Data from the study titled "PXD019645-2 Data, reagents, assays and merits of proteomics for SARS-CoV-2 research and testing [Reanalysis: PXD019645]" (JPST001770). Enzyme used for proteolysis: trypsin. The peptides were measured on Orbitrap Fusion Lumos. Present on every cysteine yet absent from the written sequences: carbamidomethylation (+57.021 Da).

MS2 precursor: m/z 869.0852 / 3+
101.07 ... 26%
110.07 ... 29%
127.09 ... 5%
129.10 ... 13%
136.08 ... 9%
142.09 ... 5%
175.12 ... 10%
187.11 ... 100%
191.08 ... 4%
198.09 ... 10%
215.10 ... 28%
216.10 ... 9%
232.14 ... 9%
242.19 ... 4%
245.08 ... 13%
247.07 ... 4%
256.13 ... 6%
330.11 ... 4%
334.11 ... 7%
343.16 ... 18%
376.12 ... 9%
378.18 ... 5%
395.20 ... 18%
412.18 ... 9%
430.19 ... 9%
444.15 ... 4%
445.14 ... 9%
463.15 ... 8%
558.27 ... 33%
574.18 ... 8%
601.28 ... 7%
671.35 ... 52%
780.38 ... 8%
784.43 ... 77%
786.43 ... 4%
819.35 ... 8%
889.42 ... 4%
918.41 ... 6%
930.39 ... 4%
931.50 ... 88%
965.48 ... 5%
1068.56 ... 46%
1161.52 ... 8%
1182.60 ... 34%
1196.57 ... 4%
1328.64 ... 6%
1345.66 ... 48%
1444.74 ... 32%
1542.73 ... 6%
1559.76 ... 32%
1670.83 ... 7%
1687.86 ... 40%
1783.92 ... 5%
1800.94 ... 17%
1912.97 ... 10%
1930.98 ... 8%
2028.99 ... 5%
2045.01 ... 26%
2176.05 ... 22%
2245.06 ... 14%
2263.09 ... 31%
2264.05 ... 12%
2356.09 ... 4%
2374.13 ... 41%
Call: DVQSMDELKDVYNHFLLYYGR
ID confidence: 99%
Mods: none
Molecular formula: C118H173N29O36S
Cleavages seen: 18 of 20
Precursor neutral mass: 2604.234 Da
Residues the ladder does not order: D1-V2, D6-E7
Peak assignments: {"187.11": "a2", "931.50": "y7", "784.43": "y6", "671.35": "y5", "1345.66": "y10", "1068.56": "y8", "2374.13": "b19", "1687.86": "y13", "1182.60": "y9", "558.27": "y4", "1559.76": "y12", "1444.74": "y11", "2263.09": "y18", "110.07": "immonium H", "215.10": "b2", "2045.01": "y16", "101.07": "immonium Q", "2176.05": "y17", "395.20": "y3", "343.16": "b3", "1800.94": "y14", "2245.06": "y18-H2O", "245.08": "internal-DE", "1912.97": "y15-NH3", "175.12": "y1", "198.09": "internal-QS-H2O", "216.10": "internal-QS", "136.08": "immonium Y", "232.14": "y2", "430.19": "b4", "412.18": "b4-H2O", "376.12": "internal-MDE", "1161.52": "b10", "780.38": "y12^2+", "463.15": "internal-SMDE", "1670.83": "y13-NH3", "334.11": "internal-SMD", "1542.73": "y12-NH3", "1328.64": "y10-NH3", "378.18": "y3-NH3", "1783.92": "y14-NH3", "2356.09": "b19-H2O", "242.19": "internal-LK", "247.07": "internal-MD"}